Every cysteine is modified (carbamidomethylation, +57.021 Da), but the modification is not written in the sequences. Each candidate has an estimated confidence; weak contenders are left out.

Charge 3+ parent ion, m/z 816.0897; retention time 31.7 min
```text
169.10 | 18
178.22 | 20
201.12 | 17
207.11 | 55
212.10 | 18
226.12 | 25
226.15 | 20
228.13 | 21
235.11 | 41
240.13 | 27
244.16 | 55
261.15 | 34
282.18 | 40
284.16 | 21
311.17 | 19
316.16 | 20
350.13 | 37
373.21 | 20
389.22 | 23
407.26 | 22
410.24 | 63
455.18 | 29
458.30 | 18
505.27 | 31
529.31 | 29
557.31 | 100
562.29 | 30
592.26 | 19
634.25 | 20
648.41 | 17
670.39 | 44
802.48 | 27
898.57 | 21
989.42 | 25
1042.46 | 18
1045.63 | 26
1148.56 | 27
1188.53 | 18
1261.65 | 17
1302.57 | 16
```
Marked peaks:
mz,ion
244.16,y2
898.57,y8
1045.63,y9
235.11,b2
989.42,b9
1188.53,b11
1302.57,b12
226.15,y2-H2O
1042.46,b10-H2O
207.11,a2
Peptide matches:
* FSSNLHSESAQNVFSVQKVLPK [good]
Chemical formula: C109H172N30O34; Theoretical neutral mass: 2445.2652 Da; Matched intensity: 26%; Bonds covered: 7 of 21; Source protein: 3-methyl-2-oxobutanoate dehydrogenase (2-methylpropanoyl-transferring) (Fjoh_4512, A5FBA2); Protein positions: 439-460; Protein's organism: Flavobacterium johnsoniae; Precursor neutral mass: 2445.247 Da; Order not shown by the fragments: F1-S2, S3-S9, A10-Q11, S15-L20, P21-K22

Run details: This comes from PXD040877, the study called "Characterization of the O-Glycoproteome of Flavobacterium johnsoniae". The sample material stems from Flavobacterium johnsoniae UW101. Experimental condition: strain: UW101; material: soluble fraction; extract: SDS-PAGE gel bands, trypsin digest. Cleavage enzyme: trypsin. Spectra from Orbitrap Fusion Lumos.